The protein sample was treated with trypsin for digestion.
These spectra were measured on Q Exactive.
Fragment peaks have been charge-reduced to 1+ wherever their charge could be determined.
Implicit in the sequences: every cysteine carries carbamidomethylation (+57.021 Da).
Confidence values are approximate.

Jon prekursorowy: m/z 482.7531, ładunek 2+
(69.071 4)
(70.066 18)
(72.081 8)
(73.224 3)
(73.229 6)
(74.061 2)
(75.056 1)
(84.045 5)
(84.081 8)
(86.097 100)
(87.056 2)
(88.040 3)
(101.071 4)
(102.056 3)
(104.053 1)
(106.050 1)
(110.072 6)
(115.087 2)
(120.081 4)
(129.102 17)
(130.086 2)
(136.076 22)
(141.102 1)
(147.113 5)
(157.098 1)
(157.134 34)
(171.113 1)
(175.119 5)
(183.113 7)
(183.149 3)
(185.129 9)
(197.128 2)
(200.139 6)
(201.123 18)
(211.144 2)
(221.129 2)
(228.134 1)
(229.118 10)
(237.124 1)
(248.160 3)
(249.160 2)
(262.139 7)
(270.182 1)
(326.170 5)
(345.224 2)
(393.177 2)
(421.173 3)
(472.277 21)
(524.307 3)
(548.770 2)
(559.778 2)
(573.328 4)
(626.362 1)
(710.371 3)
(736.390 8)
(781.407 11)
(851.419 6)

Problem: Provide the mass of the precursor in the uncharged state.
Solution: Subtract 1.00728 from the m/z and multiply the result by 2: 963.492 Da.

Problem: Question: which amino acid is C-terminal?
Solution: Lysine, written K.

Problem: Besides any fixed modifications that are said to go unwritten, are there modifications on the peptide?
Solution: No, none to report.

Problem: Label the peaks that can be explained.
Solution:
147.11,y1
262.14,y2
472.28,y4
573.33,y5
736.39,y6
851.42,y7
229.12,b2
129.10,y1-H2O
130.09,y1-NH3
201.12,a2
183.15,PI-CO internal
211.14,PI internal
326.17,PID internal
70.07,P immonium
74.06,T immonium
84.08,K-NH3 immonium
86.10,L/I immonium
88.04,D immonium
136.08,Y immonium

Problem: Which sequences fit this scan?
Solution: IDYTPIDK 0.99

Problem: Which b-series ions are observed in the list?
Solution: b2.

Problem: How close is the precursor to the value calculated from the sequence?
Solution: Calc. m/z 482.7529, error +0.3 ppm.